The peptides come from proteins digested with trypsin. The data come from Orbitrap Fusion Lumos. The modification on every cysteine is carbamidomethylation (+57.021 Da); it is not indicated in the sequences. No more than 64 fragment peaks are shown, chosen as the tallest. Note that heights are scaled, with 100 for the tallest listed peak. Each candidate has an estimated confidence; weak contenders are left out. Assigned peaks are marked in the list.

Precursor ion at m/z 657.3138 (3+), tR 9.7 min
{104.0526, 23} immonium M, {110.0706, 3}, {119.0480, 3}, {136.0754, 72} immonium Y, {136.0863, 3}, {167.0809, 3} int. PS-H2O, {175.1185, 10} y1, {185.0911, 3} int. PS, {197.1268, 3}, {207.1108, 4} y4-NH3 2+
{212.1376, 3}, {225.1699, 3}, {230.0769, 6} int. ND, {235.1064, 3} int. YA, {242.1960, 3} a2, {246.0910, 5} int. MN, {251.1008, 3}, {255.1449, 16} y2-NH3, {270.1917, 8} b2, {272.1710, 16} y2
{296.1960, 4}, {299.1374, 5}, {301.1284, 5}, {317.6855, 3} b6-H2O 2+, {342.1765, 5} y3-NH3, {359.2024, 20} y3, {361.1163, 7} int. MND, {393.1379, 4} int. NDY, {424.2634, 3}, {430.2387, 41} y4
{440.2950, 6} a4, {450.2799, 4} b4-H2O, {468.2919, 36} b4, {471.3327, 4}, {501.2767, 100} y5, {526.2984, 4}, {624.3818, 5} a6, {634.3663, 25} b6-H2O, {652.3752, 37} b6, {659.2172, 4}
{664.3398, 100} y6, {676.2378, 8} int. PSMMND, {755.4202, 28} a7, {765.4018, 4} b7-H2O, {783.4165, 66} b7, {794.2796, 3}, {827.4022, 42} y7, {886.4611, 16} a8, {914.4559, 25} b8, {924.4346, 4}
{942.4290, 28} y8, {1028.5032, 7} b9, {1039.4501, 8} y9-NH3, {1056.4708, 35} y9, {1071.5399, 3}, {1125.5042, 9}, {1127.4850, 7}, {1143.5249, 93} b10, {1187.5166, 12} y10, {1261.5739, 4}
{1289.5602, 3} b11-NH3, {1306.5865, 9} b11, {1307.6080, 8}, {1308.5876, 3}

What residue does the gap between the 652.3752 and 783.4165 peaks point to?
gap=131.0413; residue=methionine (M); residue mass=131.0405

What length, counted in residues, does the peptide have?
Length: 17 residues.

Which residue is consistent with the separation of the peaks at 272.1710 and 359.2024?
A difference of 87.0314 is observed; it matches serine (S), residue mass 87.0320.

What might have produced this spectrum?
- RLPTPSMMNDYYAASPR [0.99]

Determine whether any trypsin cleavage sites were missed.
1, located after R1.

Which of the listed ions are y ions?
y1, y2, y3, y4, y5, y6, y7, y8, y9 and y10.

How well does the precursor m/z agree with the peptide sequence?
Taking 657.3135 as the calculated m/z, the error equals +0.5 ppm.

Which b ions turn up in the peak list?
b2, b4, b6, b7, b8, b9, b10 and b11.